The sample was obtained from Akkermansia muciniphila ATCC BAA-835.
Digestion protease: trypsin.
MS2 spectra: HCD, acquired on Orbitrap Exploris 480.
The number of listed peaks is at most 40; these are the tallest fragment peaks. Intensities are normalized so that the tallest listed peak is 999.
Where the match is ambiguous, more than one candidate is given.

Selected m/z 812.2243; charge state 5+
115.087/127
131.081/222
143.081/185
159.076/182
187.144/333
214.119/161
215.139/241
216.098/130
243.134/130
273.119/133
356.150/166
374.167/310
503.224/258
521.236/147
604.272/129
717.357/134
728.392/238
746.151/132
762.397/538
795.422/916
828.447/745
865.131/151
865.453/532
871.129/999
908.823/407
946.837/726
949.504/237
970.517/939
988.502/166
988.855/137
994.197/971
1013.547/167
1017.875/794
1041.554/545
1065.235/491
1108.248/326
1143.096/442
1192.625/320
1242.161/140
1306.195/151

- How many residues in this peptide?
  A total of 39 residues.

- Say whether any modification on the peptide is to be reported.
  No, none to report.

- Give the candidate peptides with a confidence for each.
  1) SANTFTLEAAAAANIQVVGSDKGSQAVHDLIVAYQANRR 99%

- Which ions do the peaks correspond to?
  - y12 2+, 728.392
- y17 2+, 949.504
- y18 2+, 1013.547
- y21 2+, 1143.096
- y21 3+, 762.397
- y22 2+, 1192.625
- y22 3+, 795.422
- y23 2+, 1242.161
- y23 3+, 828.447
- y24 2+, 1306.195
- y24 3+, 871.129
- y25 3+, 908.823
- y26 3+, 946.837
- y27 3+, 970.517
- y28 3+, 994.197
- y29 3+, 1017.875
- y30 3+, 1041.554
- y31 3+, 1065.235
- y32 3+, 1108.248
- b2, 159.076
- b3, 273.119
- b4, 374.167
- b5, 521.236
- b5-H2O, 503.224
- b6-H2O, 604.272
- b7-H2O, 717.357
- a2, 131.081
- int(AA-CO), 115.087
- int(AA), 143.081
- int(TL-CO), 187.144
- int(AAA), 214.119
- int(TL), 215.139
- int(NT), 216.098
- int(LE), 243.134

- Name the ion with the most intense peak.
  The ion observed at m/z 871.129 is y24 3+. It represents the last 24 residues (QVVGSDKGSQAVHDLIVAYQANRR), charge 3+.

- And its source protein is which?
  Large ribosomal subunit protein uL4 (rplD, B2UMT9), residues 2 to 40.

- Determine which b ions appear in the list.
  b2, b3, b4 and b5.